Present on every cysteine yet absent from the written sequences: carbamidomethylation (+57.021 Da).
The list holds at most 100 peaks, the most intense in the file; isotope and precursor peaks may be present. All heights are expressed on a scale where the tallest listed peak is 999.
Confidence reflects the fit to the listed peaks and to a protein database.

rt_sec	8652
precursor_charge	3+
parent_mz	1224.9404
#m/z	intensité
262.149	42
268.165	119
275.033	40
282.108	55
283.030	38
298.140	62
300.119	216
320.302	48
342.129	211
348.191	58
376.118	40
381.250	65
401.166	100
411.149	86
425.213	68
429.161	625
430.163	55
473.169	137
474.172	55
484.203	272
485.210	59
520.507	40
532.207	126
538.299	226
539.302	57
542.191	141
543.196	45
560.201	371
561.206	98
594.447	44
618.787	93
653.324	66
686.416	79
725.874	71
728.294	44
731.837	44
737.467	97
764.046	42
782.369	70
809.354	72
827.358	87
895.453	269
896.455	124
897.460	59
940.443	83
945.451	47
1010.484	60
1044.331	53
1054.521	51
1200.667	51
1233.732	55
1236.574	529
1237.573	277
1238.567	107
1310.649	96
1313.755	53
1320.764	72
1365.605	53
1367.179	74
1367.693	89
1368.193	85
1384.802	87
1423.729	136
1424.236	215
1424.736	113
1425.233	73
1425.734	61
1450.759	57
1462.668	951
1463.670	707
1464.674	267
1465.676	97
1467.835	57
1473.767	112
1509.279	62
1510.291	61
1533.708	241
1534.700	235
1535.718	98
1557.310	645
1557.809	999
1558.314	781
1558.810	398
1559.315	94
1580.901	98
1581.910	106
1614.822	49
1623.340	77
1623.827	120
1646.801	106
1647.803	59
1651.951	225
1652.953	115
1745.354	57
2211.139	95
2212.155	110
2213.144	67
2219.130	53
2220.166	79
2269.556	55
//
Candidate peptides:
* SPDEMPAVLISRPQTGLSFLAPEPEDLEDLYSR (confidence 0.99)
Mods: none
Elemental formula: C162H254N40O55S
Calculated monoisotopic mass: 3671.8029 Da
Mass error: -1.0 ppm
Intensity explained: 79%
Protein match: 26S proteasome regulatory subunit 6B (PSMC4, A0A671Y2M8)
Taxon: Sparus aurata
Order not fixed by the main ion series: S1-D3, P6-A7, S11-F19, P24-E25, S32-R33
Peak assignments:
y28++ M+1	1557.809
y12	1462.668
y28++ M+2	1558.314
y12 M+1	1463.670
y28++	1557.310
b4	429.161
y10	1236.574
y28++ M+3	1558.810
b5	560.201
y10 M+1	1237.573
y7	895.453
y12 M+2	1464.674
y13	1533.708
y13 M+1	1534.700
y4	538.299
b3	300.119
y25++ M+1	1424.236
internal-PDE	342.129
b5-H2O	542.191
internal-PDEM	473.169
y25++	1423.729
a5	532.207
y7 M+1	896.455
internal-PAV	268.165
y25++ M+2	1424.736
b21 M+1	2212.155
y10 M+2	1238.567
y14	1646.801
a4	401.166
b5 M+1	561.206
y12 M+3	1465.676
y23++	1310.649
b21	2211.139
y10++	618.787
b8	827.358
b4-H2O	411.149
b9	940.443
y24++	1367.179
y25++ M+3	1425.233
b8-H2O	809.354
y6	782.369
y3	425.213
b21 M+2	2213.144
y5	653.324
internal-PAVL	381.250
internal-APE	298.140
y8	1010.484
y7 M+2	897.460
y14 M+1	1647.803
internal-LSF	348.191
y4 M+1	539.302
internal-PDEM M+1	474.172
b3-H2O	282.108
b4 M+1	430.163
y11	1365.605
b5-H2O M+1	543.196
y12++	731.837
b7	728.294
y2	262.149
internal-DEM	376.118

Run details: Species: Sparus aurata. Conditions of this sample: material: liver; trial: net handling; time: 45 days. Cleavage enzyme: trypsin. Acquisition was done on Q Exactive.